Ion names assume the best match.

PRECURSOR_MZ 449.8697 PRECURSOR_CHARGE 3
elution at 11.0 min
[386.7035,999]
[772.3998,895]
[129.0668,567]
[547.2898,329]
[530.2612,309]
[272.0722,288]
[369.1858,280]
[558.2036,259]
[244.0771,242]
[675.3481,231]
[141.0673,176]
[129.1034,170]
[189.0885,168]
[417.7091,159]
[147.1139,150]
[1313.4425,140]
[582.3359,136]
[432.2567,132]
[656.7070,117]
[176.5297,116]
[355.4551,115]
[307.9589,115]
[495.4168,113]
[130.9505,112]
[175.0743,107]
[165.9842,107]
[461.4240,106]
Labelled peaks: 129.1034: y1-H2O | 147.1139: y1 | 272.0722: b2-NH3 | 386.7035: y6 2+ | 432.2567: y3 | 530.2612: y9 2+ | 547.2898: y4 | 558.2036: b5-H2O | 675.3481: y5 | 772.3998: y6
Match: QC(cam)ASEPQDREK (confident)
PTMs: carbamidomethylation on C2
Monoisotopic mass: 1346.5885 Da
Matched intensity: 57%
Cleavages seen: 6 of 10
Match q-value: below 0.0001
Species: Trichoplusia ni
Order not fixed by the main ion series: Q1-C2, A3-E5, R9-E10

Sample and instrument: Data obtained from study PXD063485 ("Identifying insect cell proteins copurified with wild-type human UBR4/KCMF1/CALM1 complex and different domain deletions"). This sample is of Trichoplusia ni origin. Digestion was done with trypsin. Instrument: Orbitrap Exploris 480 (fragmentation by HCD).